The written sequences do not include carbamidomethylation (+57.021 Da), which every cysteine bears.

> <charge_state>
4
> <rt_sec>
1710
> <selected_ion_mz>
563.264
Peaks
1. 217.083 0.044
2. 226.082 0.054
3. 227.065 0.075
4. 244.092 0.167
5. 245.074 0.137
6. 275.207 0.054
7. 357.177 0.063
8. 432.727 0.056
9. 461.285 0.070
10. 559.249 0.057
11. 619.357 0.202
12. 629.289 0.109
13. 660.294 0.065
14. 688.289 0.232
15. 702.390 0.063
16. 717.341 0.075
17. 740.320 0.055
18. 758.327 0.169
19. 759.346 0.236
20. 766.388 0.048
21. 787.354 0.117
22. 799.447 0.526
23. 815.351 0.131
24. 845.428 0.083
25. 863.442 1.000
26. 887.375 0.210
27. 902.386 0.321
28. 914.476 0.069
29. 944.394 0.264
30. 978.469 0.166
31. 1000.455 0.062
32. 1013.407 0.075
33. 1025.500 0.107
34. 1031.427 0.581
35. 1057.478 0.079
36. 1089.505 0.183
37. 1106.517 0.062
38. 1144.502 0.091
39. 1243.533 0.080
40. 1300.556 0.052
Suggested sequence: SGEEREVDEIQDPM[+15.9949]GTWKK, 0.99
Modifications: oxidation on M14; Formula: C94H148N26O36S; Calculated mass: 2249.0270 Da; Explained intensity: 74%; Cleavages seen: 12 of 18; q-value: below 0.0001; Protein match: 5-oxoprolinase (SMACR_03136, A0A8S8ZXX1); Protein's organism: Sordaria macrospora; Precursor neutral mass: 2249.027 Da; Residues the ladder does not order: S1-R5, G15-T16
Fragment annotation: 275.21 (y2), 461.29 (y3), 619.36 (y5), 766.39 (y6), 863.44 (y7), 978.47 (y8), 1106.52 (y9), 559.25 (b5), 688.29 (b6), 787.35 (b7), 902.39 (b8), 1031.43 (b9), 1144.50 (b10), 702.39 (y6-64), 799.45 (y7-64), 845.43 (y7-18), 914.48 (y8-64), 1089.51 (y9-17), 1013.41 (b9-18), 660.29 (a6), 217.08 (int. DE-28), 227.07 (int. DE-18), 244.09 (int. QD), 245.07 (int. DE), 357.18 (int. IQD), 717.34 (int. PM[+15.9949]GTWK)

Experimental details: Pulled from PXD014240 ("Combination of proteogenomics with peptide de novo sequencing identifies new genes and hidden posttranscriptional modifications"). Sample: Sordaria macrospora. Sample conditions: strain: R19027 (wild type); genotype: wild type; genome: PRJNA391581; material: mycelium; time: 7 days; medium: BMM liquid medium; method: trypsin digestion, pH 8. The digest was prepared with trypsin.